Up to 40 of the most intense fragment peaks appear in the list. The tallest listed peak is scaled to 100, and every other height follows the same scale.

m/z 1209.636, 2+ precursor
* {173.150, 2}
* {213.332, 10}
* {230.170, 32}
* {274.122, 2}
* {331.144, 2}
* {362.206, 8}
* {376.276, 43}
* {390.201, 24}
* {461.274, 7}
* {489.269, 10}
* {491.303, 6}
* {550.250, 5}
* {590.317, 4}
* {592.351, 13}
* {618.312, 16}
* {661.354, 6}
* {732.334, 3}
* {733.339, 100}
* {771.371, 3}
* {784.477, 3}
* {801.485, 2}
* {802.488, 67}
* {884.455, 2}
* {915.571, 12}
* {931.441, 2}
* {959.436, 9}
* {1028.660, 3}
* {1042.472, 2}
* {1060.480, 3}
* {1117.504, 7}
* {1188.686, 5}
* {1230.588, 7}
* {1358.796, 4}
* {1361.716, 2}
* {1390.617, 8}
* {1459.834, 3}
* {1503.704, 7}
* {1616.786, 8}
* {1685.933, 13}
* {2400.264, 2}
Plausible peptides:
1) (+229.16)-C(+57.02)VEDPETGLC(+57.02)LLPLTDK(+229.16), firm, 99%
Mods: a TMT 6/10/11-plex tag on the N-terminus, carbamidomethylation on C1, carbamidomethylation on C10 and a TMT 6/10/11-plex tag on K17
Formula: C99[13C]8H178N22[15N]2O34S2
Theoretical neutral mass: 2417.2588 Da
Bonds covered: 14 of 16
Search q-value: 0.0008
Neutral mass: 2417.257 Da
Residues the ladder does not order: P5-E6, P13-L14
Peak assignments: [(230.170, "whole tag"), (274.122, "internal-LC(+57.02)"), (331.144, "internal-GLC(+57.02)"), (362.206, "a1"), (376.276, "y1"), (390.201, "b1"), (461.274, "a2"), (489.269, "b2"), (491.303, "y2"), (590.317, "a3"), (592.351, "y3"), (618.312, "b3"), (733.339, "b4"), (784.477, "y5-H2O"), (802.488, "y5"), (915.571, "y6"), (931.441, "a6"), (959.436, "b6"), (1028.660, "y7"), (1042.472, "b7-H2O"), (1060.480, "b7"), (1117.504, "b8"), (1188.686, "y8"), (1230.588, "b9"), (1358.796, "y10"), (1390.617, "b10"), (1459.834, "y11"), (1503.704, "b11"), (1616.786, "b12"), (1685.933, "y13")]

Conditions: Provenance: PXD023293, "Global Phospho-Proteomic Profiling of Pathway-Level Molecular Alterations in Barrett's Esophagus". Species of origin: Homo sapiens. Experimental condition: material: esophageal biopsy; multiplexed: Barrett's esophagus, paired adjacent normal and non-Barrett's control biopsies. For digestion, trypsin was used. Recorded on Q Exactive HF-X. Processing: isotope clusters collapsed and converted to charge 1; other peaks left as measured.